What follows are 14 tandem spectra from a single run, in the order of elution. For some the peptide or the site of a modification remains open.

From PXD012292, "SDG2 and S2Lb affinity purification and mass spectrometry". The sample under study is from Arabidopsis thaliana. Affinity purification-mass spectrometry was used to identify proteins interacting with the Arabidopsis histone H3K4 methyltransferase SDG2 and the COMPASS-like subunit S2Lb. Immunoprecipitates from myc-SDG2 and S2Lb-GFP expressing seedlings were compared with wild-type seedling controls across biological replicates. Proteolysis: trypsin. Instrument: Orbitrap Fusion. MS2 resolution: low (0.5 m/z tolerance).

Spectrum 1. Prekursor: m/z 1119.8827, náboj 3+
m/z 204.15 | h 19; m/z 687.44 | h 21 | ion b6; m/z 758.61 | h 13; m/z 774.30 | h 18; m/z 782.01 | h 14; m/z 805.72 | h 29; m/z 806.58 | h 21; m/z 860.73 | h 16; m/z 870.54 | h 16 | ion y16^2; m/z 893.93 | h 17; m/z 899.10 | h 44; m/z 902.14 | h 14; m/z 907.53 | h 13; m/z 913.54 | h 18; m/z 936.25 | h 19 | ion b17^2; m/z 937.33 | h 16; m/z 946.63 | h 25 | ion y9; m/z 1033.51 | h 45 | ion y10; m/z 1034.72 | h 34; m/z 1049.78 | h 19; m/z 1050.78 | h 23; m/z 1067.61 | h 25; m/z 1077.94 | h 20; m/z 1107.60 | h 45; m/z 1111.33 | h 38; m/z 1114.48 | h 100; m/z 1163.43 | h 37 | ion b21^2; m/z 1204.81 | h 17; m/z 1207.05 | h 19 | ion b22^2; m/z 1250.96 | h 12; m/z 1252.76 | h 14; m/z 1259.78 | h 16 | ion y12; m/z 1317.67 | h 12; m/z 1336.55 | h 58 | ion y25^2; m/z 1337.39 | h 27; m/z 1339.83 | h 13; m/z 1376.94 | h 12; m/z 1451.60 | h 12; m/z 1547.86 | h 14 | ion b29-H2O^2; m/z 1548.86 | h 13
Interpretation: KEAETKPSSETLSTEHDLDLISSANAEEVAR
How sure: 0.60
Alternatives: something unlisted 0.40

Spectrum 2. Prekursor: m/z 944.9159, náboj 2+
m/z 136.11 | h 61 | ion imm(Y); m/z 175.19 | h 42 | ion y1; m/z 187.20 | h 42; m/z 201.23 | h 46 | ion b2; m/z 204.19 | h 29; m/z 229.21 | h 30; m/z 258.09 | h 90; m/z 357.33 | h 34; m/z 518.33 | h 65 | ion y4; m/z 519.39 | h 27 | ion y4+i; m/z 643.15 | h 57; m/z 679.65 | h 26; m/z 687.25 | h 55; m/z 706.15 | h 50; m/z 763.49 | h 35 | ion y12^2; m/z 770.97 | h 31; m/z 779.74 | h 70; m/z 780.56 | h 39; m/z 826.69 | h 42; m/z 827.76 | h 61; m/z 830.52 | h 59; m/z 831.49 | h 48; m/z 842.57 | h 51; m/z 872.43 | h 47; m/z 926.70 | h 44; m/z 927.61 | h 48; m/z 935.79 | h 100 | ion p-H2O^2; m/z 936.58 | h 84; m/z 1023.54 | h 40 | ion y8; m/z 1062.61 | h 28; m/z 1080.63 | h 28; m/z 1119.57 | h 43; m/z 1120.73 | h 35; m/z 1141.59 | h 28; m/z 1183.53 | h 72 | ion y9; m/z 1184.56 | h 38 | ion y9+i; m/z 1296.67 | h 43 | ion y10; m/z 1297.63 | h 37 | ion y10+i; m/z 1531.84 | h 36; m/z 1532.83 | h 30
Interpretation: SLYTQLC[Carbamidomethyl]QDDM[Oxidation]PM[Oxidation]VR
How sure: 0.99
Calculated mass: 1887.8165 Da
Intensity explained: 32%
Bond coverage: 7 of 14

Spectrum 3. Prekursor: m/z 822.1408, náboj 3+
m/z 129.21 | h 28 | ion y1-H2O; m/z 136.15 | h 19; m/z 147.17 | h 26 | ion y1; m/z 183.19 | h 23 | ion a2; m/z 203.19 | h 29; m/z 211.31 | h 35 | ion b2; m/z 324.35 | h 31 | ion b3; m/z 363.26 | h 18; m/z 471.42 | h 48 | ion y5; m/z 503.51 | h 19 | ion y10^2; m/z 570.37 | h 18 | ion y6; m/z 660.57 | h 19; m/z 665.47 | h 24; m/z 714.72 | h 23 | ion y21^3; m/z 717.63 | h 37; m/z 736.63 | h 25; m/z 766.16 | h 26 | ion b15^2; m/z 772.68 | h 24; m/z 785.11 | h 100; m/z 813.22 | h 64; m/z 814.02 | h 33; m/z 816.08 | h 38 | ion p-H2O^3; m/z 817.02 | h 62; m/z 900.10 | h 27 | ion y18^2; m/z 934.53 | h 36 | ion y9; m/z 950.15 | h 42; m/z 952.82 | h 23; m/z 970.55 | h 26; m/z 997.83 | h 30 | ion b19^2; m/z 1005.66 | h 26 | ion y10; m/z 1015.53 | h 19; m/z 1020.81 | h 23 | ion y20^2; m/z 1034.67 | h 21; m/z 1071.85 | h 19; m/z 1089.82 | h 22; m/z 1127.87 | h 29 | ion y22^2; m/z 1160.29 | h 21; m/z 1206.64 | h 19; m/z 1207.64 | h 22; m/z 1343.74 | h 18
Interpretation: IPLTIQHALNSTGIALNHVPAGVK
How sure: 0.90
Calculated mass: 2463.3962 Da
Intensity explained: 41%
Bond coverage: 9 of 23

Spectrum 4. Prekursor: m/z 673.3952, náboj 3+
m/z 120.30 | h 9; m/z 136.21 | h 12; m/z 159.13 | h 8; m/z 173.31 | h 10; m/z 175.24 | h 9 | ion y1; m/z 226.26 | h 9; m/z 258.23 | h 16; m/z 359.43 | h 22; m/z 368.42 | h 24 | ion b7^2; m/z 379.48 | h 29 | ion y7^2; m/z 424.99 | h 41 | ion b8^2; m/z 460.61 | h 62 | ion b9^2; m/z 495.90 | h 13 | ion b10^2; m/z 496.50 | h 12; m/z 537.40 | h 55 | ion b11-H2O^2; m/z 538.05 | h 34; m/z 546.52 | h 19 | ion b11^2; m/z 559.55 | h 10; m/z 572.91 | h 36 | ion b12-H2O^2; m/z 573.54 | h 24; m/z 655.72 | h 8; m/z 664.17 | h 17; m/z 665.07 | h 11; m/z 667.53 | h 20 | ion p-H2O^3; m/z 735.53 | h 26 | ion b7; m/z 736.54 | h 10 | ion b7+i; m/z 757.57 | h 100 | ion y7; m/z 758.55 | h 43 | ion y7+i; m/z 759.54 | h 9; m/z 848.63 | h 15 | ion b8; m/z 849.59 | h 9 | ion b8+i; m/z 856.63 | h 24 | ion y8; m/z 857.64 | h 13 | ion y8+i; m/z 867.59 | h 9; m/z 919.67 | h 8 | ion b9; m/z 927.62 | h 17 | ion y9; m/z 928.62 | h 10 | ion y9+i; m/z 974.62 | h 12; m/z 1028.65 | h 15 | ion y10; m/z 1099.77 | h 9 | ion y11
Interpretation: RHAIVSAIAATAVPALVMAR
How sure: 0.90
Calculated mass: 2017.1619 Da
Intensity explained: 72%
Bond coverage: 8 of 19

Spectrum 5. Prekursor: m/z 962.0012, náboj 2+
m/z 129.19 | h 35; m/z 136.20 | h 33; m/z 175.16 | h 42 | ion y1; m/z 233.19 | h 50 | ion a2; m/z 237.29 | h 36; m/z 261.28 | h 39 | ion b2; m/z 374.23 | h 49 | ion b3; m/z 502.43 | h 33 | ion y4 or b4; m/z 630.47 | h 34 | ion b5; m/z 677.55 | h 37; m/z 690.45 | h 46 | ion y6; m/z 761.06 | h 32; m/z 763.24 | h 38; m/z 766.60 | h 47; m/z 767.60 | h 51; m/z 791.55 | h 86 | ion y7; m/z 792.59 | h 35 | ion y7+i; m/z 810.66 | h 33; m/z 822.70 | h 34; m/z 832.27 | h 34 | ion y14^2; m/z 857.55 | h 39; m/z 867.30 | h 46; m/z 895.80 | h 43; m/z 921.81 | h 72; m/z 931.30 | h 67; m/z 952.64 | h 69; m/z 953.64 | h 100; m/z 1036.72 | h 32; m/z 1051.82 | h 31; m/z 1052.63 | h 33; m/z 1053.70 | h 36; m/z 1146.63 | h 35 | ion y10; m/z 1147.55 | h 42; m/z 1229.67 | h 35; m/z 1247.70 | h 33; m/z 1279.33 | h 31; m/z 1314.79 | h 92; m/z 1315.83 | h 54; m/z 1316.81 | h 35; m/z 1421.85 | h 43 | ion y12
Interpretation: M[Oxidation]ILQQM[Oxidation]ELITSTDVIR
How sure: 0.99
Calculated mass: 1921.9853 Da
Intensity explained: 29%
Bond coverage: 8 of 15

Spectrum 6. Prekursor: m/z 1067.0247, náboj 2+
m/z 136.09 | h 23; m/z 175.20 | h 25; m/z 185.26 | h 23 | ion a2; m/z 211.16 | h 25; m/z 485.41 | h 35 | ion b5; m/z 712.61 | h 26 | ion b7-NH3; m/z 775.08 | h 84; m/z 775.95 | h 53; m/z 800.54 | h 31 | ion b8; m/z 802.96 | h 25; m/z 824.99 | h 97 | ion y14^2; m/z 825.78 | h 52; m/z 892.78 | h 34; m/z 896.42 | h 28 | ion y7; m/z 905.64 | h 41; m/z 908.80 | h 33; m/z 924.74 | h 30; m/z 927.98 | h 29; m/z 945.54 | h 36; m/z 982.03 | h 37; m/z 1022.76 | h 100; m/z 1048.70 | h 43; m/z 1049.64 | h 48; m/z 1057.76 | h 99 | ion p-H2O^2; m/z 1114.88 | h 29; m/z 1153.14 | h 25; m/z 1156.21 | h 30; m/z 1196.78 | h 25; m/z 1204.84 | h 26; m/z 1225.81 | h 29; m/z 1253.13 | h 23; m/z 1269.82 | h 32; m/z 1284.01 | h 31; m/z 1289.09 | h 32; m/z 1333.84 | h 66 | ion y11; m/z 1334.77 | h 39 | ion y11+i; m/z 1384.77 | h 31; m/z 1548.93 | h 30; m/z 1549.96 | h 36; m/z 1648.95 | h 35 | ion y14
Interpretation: VLSANPM[Oxidation]APLNIEC[Carbamidomethyl]LM[Oxidation]AEK
How sure: 0.60
Alternatives: something unlisted 0.40

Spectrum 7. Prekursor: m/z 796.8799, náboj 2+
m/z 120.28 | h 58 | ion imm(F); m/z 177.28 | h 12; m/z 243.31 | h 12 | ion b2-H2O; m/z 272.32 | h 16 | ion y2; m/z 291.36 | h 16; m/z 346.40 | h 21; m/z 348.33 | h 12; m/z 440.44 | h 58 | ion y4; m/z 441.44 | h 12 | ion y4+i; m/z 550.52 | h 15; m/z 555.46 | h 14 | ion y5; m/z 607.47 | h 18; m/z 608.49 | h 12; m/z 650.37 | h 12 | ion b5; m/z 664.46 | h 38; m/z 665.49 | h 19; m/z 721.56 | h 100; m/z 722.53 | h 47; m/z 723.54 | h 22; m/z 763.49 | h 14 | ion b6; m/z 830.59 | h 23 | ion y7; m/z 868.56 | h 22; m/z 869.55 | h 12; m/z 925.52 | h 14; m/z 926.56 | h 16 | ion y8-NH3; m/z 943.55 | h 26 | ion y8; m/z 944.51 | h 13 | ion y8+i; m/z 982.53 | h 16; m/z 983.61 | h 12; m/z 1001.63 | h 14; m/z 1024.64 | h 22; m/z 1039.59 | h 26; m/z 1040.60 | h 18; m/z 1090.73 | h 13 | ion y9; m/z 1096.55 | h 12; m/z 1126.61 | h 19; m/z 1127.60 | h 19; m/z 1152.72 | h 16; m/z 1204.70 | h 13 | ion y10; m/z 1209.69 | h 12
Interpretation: MEQNFLQFDPAPR
How sure: 0.99
Calculated mass: 1591.7453 Da
Intensity explained: 35%
Bond coverage: 7 of 12

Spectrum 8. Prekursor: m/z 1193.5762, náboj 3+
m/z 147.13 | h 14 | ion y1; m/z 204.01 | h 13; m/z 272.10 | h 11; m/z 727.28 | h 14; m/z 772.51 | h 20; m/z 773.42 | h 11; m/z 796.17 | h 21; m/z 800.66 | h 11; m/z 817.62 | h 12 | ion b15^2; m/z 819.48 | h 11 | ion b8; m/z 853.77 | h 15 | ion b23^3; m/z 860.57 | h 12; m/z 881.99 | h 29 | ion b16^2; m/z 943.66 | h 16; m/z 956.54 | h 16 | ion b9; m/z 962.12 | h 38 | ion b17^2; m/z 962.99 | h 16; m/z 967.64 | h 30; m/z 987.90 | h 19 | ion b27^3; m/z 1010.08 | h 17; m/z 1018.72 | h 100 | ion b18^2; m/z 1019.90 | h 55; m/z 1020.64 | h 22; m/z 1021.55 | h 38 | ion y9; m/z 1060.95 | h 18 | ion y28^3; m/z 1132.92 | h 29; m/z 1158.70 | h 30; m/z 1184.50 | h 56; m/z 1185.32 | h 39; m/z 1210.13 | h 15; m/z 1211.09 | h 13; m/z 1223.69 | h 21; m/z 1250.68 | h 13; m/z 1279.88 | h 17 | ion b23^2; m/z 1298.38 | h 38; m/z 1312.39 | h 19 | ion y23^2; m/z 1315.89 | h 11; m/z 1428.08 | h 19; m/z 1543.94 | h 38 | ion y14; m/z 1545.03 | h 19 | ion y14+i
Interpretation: AIVDSGFEHPSEVQHEC[Carbamidomethyl]IPQAILGMDVIC[Carbamidomethyl]QAK
How sure: 0.90
Calculated mass: 3577.7004 Da
Intensity explained: 42%
Bond coverage: 10 of 31

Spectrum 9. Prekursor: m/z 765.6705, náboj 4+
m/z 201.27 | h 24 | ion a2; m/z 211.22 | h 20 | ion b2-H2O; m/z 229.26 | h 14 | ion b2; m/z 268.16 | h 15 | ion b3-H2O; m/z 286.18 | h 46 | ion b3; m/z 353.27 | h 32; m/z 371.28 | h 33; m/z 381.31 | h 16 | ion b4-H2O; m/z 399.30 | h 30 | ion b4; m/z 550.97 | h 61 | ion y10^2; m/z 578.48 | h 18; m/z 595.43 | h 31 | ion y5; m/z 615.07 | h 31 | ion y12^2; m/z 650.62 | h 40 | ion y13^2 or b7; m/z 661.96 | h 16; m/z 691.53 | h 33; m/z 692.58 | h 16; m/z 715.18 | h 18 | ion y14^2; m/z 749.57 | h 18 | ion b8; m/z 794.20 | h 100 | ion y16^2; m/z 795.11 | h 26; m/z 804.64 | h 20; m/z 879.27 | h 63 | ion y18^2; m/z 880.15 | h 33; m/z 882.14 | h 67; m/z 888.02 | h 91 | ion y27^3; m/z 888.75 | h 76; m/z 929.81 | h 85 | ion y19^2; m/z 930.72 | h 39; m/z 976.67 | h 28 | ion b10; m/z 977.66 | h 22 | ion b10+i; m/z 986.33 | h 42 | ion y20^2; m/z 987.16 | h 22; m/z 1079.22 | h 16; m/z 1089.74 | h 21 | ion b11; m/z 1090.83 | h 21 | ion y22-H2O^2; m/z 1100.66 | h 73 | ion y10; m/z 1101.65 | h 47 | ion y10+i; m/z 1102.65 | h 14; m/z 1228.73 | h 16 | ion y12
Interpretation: EVGLPPGVLNILTGLGTEAGAPLASHPHVDK
How sure: 0.99
Calculated mass: 3058.6451 Da
Intensity explained: 68%
Bond coverage: 13 of 30

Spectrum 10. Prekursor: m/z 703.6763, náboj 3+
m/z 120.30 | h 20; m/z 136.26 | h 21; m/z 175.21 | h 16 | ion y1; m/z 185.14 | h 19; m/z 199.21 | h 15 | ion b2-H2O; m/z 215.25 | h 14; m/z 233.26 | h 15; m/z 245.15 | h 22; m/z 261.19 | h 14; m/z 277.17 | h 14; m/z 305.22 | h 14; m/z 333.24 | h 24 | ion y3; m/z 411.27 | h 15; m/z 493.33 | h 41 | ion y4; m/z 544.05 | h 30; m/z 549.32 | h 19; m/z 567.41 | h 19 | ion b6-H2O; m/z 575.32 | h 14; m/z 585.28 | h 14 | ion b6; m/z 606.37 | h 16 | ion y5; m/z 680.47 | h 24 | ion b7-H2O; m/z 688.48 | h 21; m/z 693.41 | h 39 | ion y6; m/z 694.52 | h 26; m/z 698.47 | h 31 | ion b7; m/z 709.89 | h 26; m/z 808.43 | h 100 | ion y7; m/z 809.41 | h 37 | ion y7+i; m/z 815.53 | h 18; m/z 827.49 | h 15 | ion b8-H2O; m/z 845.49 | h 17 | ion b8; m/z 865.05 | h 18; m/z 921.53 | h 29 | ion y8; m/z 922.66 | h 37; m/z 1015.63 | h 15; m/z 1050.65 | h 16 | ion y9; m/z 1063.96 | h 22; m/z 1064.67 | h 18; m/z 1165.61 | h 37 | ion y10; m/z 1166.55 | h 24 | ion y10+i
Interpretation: ESAPSIIFVDEIDSLC[Carbamidomethyl]GTR
How sure: 0.99
Calculated mass: 2108.0096 Da
Intensity explained: 54%
Bond coverage: 12 of 18

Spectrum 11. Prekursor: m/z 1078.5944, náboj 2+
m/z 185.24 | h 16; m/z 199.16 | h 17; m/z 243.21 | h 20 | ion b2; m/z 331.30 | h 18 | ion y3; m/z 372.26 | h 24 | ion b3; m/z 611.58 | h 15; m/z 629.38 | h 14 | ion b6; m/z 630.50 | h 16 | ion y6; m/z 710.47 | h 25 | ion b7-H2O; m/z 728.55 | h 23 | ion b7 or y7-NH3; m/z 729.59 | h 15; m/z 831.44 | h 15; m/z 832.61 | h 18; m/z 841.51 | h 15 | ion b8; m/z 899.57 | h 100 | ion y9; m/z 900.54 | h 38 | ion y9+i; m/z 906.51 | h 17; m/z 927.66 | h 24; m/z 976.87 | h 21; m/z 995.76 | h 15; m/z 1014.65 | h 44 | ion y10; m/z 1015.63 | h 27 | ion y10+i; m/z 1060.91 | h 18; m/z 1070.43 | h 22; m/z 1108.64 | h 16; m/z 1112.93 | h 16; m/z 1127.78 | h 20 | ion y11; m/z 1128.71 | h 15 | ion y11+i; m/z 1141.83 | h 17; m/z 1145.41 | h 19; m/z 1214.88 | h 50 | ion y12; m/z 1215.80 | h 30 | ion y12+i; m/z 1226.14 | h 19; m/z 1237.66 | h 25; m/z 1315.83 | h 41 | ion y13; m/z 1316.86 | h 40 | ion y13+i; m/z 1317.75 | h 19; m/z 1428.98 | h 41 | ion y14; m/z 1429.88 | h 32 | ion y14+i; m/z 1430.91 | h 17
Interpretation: LEELGSVLTSLDPGDSIVIAK
How sure: 0.99
Calculated mass: 2155.1624 Da
Intensity explained: 64%
Bond coverage: 11 of 20

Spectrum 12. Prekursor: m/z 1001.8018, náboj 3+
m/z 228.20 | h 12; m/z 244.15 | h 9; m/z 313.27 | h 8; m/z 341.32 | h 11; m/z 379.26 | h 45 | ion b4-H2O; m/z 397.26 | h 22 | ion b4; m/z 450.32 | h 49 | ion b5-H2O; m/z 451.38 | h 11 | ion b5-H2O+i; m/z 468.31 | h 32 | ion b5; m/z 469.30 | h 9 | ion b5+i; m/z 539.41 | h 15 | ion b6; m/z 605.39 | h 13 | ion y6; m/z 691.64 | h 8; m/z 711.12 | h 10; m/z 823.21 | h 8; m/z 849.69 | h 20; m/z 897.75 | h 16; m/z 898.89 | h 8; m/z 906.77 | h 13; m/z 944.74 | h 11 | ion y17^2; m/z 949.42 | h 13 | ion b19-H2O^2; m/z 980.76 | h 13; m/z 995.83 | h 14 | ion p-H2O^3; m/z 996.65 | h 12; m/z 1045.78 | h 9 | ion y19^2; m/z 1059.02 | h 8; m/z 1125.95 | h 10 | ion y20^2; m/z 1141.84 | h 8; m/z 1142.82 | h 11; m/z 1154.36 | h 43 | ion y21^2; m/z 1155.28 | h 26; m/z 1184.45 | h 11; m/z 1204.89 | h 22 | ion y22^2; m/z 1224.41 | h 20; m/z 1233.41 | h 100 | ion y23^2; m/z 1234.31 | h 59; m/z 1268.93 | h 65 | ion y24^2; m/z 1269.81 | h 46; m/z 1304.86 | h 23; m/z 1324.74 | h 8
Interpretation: [Gln->pyro-Glu]-QAITAAGTGC[Carbamidomethyl]MAALDAEHYLQEIGSQEGK
How sure: 0.90
Calculated mass: 3002.3750 Da
Intensity explained: 57%
Bond coverage: 9 of 28

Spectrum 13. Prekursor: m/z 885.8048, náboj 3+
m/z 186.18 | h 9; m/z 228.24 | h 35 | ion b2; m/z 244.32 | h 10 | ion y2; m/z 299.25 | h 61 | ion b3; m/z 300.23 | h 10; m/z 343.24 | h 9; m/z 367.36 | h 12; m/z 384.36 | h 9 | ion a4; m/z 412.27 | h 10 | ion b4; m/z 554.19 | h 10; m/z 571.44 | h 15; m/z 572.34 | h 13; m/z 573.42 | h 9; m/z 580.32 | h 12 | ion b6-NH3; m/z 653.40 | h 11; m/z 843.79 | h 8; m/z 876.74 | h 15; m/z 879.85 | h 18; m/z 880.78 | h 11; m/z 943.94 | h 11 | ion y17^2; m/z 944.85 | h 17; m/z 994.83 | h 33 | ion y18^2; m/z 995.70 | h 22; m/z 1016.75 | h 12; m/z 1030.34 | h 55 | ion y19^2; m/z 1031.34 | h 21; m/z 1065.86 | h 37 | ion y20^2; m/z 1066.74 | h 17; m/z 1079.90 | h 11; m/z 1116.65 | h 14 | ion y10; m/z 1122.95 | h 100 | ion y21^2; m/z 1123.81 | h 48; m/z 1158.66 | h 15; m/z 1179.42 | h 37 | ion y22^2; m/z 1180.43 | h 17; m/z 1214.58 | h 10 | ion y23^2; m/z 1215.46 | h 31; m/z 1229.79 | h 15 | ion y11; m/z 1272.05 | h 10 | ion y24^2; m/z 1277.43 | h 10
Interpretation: INAINAATEAAC[Carbamidomethyl]LILSVDETVKNPK
How sure: 0.99
Calculated mass: 2654.3949 Da
Intensity explained: 55%
Bond coverage: 11 of 24

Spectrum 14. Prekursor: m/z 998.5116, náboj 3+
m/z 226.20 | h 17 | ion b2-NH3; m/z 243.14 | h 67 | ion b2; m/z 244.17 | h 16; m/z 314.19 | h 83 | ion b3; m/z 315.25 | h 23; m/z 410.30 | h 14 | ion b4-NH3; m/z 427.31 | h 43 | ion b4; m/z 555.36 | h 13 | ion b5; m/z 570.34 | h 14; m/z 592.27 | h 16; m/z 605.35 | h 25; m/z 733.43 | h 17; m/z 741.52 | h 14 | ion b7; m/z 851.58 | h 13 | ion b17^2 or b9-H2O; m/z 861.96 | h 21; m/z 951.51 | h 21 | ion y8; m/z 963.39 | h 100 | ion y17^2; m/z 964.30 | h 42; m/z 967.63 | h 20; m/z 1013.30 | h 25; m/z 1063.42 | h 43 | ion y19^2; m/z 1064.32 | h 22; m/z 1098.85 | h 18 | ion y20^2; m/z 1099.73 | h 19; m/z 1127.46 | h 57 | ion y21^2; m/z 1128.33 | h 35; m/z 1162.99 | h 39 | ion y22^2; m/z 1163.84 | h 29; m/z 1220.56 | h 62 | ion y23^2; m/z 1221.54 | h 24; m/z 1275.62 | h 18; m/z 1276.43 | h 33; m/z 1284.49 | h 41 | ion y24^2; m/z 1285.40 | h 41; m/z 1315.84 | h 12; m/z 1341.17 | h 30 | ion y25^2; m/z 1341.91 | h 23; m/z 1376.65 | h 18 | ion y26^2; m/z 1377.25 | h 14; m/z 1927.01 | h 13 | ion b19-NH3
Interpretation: NQALQDAGATVPTSFEALEVAIKETFDK
How sure: 0.90
Calculated mass: 2992.5029 Da
Intensity explained: 59%
Bond coverage: 10 of 27